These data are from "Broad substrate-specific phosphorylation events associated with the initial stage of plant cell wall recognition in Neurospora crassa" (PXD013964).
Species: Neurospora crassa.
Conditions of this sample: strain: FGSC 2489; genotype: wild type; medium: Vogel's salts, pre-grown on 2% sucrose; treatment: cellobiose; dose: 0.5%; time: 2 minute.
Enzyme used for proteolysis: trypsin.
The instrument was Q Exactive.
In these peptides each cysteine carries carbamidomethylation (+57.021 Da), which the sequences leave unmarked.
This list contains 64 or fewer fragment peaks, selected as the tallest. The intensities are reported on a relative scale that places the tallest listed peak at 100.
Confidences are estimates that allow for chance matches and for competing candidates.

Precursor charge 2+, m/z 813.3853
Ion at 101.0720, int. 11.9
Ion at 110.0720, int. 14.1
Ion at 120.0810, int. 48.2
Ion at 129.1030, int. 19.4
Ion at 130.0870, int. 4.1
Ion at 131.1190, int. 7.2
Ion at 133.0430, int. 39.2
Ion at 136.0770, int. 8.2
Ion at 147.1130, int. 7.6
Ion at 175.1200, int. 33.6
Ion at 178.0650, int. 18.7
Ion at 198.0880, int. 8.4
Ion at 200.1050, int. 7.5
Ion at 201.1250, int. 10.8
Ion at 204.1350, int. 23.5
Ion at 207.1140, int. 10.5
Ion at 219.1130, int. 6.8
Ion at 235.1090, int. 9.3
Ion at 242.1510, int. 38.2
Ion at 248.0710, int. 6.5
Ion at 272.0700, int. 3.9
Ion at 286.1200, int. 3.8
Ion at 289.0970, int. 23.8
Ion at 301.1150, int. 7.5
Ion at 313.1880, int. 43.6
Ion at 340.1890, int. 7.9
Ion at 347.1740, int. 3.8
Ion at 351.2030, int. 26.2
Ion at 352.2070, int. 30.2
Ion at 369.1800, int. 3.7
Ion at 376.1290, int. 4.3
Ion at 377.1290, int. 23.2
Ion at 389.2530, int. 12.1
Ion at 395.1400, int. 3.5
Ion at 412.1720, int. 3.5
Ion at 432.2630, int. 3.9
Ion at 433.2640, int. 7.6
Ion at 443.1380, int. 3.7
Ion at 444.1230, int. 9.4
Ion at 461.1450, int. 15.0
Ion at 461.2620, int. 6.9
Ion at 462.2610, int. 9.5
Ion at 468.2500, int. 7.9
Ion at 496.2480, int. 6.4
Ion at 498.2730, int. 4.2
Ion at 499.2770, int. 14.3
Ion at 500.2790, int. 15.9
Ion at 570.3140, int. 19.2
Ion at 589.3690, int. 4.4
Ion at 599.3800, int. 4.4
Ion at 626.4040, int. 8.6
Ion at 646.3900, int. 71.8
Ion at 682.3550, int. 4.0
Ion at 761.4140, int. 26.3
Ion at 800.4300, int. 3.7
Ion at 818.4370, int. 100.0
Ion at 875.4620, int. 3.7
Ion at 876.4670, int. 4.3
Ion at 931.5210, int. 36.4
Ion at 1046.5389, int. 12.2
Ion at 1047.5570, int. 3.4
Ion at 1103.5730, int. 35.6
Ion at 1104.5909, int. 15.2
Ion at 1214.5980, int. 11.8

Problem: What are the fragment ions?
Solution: y1+ +R = 175.1200, y3+ +TL = 389.2530, y5+ +SI = 589.3690, y6+ +G = 646.3900, y7+ +N[Deamidated] = 761.4140, y8+ +G = 818.4370, y9+ +I = 931.5210, y10+ +D = 1046.5389, y11+ +G = 1103.5730, b2+ +FS = 235.1090, b3+ +C = 395.1400, y8-H2O+ = 800.4300, y12-NH3+ = 1214.5980, b3-H2O+ = 377.1290, a2+ = 207.1140, internal-SI = 201.1250, internal-SC = 248.0710, internal-CQ = 289.0970, internal-QGD = 301.1150, internal-SCQ = 376.1290, internal-CQGD = 461.1450, imm Q = 101.0720, imm F = 120.0810, imm C(cam) = 133.0430

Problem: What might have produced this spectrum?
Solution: FSCQGDIGN[Deamidated]GSITLR
Match probability: 99%
Runners-up: none

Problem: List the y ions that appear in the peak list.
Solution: y1, y3, y5, y6, y7, y8, y9, y10 and y11.

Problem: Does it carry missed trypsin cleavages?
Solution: Zero missed sites.

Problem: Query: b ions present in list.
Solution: b2 and b3.